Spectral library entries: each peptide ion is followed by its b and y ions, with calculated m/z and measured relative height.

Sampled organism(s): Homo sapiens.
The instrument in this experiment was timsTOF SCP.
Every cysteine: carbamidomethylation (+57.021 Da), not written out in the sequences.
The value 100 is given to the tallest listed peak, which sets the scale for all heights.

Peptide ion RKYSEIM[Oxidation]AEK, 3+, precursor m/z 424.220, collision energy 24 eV
276.155 (63) [y2]; 347.193 (67) [y3]; 389.216 (64) [b6^2+]; 448.267 (48) [b3]; 462.734 (68) [b7^2+]; 494.228 (100) [y4]; 535.299 (46) [b4]; 607.312 (52) [y5];
664.341 (52) [b5]; 823.387 (56) [y7]

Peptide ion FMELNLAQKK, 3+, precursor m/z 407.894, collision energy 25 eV
275.208 (67) [y2]; 279.116 (78) [b2]; 403.266 (54) [y3]; 407.761 (82) [y7^2+]; 408.159 (69) [b3]; 474.303 (100) [y4]; 537.802 (78) [y9^2+]; 587.388 (71) [y5];
635.286 (40) [b5]; 701.430 (63) [y6]; 814.515 (58) [y7]; 943.557 (39) [y8]

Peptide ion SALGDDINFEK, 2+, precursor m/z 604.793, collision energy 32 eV
272.160 (29) [b3]; 276.155 (54) [y2]; 329.182 (11) [b4]; 423.224 (65) [y3]; 444.209 (19) [b5]; 537.267 (48) [y4]; 559.236 (33) [b6]; 650.351 (35) [y5];
672.320 (9) [b7]; 765.378 (31) [y6]; 786.363 (19) [b8]; 880.405 (48) [y7]; 937.426 (100) [y8]; 1050.510 (18) [y9]

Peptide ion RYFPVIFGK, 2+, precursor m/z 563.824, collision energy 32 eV
320.172 (50) [b2]; 351.203 (50) [y3]; 464.287 (44) [y4]; 467.240 (58) [b3]; 563.355 (64) [y5]; 564.293 (25) [b4]; 660.408 (55) [y6]; 663.361 (100) [b5];
776.445 (80) [b6]; 807.476 (24) [y7]; 923.514 (32) [b7]; 980.535 (34) [b8]

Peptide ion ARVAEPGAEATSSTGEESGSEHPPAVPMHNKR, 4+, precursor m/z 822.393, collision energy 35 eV
441.227 (100) [b9^2+]; 476.746 (67) [b10^2+]; 527.270 (70) [b11^2+]; 527.294 (72) [b5]; 681.368 (33) [b7]; 778.891 (62) [y14^2+]; 782.409 (70) [y6]; 822.379 (92) [b17^2+];
881.448 (59) [b9]; 952.515 (15) [y8]; 979.961 (65) [y18^2+]; 1119.499 (65) [b23^2+]; 1140.564 (36) [b12]

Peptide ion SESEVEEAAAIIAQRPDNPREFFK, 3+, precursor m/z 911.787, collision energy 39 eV
433.157 (62) [b4]; 469.248 (65) [y7^2+]; 532.225 (56) [b5]; 661.268 (49) [b6]; 717.368 (75) [y11^2+]; 790.310 (51) [b7]; 809.428 (49) [y13^2+]; 861.347 (33) [b8];
865.970 (100) [y14^2+]; 901.489 (15) [y15^2+]; 937.008 (72) [y16^2+]; 937.489 (42) [y7]; 972.526 (70) [y17^2+]; 1003.421 (39) [b10]; 1037.047 (60) [y18^2+]; 1101.569 (61) [y19^2+];
1116.505 (53) [b11]; 1151.103 (44) [y20^2+]; 1259.140 (42) [y22^2+]

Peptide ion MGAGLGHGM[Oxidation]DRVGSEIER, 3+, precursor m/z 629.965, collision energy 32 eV
430.212 (67) [b5]; 487.233 (67) [b6]; 530.773 (7) [y9^2+]; 604.290 (80) [y10^2+]; 624.292 (36) [b7]; 633.320 (66) [y5]; 701.331 (70) [y12^2+]; 729.841 (91) [y13^2+];
786.383 (21) [y14^2+]; 814.894 (48) [y15^2+]; 850.413 (93) [y16^2+]; 878.923 (69) [y17^2+]; 943.376 (100) [b10]

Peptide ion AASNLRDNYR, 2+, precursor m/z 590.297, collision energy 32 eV
338.182 (28) [y2]; 344.156 (31) [b4]; 452.225 (100) [y3]; 457.241 (28) [b5]; 567.252 (24) [y4]; 613.342 (13) [b6]; 728.369 (38) [b7]; 842.411 (17) [b8];
950.480 (3) [y7]; 1005.475 (25) [b9]; 1037.512 (15) [y8]

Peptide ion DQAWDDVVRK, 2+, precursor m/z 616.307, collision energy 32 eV
244.093 (36) [b2]; 315.130 (72) [b3]; 402.282 (100) [y3]; 501.209 (57) [b4]; 616.236 (47) [b5]; 616.378 (58) [y5]; 731.405 (95) [y6]; 917.484 (25) [y7];
988.521 (9) [y8]